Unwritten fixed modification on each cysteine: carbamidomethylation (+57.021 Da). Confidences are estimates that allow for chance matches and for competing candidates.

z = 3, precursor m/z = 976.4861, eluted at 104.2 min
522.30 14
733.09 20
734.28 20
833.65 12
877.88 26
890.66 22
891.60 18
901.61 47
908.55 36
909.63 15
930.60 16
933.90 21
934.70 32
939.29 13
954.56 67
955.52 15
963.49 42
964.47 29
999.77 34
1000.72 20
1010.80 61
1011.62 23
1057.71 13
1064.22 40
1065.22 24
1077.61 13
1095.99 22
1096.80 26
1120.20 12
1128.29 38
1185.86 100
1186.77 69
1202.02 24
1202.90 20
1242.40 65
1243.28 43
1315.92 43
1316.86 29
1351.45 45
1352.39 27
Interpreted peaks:
y(9): 1077.61
y(12)++ +SYH: 733.09
y(15)++ +DSL: 890.66
y(16)++ +S: 933.90
y(18)++ +EM: 1064.22
y(19)++ +Q: 1128.29
y(20)++ +D: 1185.86
y(21)++ +L: 1242.40
y(22)++ +F: 1315.92
y(23)++ +A: 1351.45
y(8) or b(8): 930.60
y(17)++ or b(17)++: 999.77
Candidates, best first:
1) LLAFLDQEMSDSLSYHFWNSGVVIR 0.99
Modified residues: none
Mass error: +1.4 ppm
Intensity explained: 36%
Observed mass: 2926.436 Da
Order not shown by the fragments: E8-M9, D11-L13, S14-H16, F17-R25

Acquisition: Protease for the digest: trypsin. Fragmentation was carried out by CID, with LTQ Orbitrap Elite as the instrument. Fragment m/z values are accurate only to about 0.5.